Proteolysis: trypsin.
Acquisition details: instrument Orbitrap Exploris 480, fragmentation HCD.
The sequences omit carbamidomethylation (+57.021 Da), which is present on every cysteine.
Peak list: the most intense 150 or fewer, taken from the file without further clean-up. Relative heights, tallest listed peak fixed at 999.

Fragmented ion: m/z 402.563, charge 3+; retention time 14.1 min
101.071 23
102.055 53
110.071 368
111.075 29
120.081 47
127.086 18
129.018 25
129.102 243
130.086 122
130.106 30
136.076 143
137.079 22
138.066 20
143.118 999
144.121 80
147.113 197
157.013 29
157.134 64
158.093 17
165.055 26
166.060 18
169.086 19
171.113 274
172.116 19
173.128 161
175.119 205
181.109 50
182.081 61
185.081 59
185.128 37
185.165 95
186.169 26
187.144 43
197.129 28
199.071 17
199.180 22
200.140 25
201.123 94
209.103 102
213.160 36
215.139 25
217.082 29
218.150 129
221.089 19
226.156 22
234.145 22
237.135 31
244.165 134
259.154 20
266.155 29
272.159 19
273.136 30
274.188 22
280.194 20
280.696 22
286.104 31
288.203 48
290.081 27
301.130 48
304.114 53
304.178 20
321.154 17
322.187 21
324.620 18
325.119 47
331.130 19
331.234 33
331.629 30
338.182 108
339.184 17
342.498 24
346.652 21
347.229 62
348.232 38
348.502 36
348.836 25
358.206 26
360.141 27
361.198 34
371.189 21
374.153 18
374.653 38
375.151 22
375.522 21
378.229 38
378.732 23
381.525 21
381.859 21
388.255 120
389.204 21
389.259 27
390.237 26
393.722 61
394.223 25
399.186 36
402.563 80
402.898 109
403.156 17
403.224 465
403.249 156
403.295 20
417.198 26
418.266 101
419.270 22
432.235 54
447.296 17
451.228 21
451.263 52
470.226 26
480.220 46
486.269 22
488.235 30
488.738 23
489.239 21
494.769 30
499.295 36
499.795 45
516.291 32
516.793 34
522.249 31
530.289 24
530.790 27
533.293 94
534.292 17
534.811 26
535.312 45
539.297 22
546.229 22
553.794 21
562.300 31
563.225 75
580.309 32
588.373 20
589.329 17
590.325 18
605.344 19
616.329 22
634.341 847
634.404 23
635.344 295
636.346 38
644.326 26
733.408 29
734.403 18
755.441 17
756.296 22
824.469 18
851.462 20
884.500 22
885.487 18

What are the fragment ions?
- y1, 147.113
- y2, 218.150
- y6, 486.269
- y8^2+, 378.229
- y9, 884.500
- y10^2+, 499.295
- y11^2+, 534.811
- b2, 209.103
- b3, 322.187
- b4, 451.228
- b10^2+, 494.769
- b11^2+, 530.289
- y1-H2O, 129.102
- y1-NH3, 130.086
- y2-H2O, 200.140
- y2-NH3, 201.123
- b3-H2O, 304.178
- a2, 181.109
- prec^3+, 402.563
- imm. E, 102.055
- imm. H, 110.071
- imm. H 13C, 111.075
- y1-H2O 13C, 130.106
- y8^2+ 13C, 378.732
- prec^3+ 13C, 402.898
- b11^2+ 13C, 530.790

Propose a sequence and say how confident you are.
HAIELRPGGGAK [99%]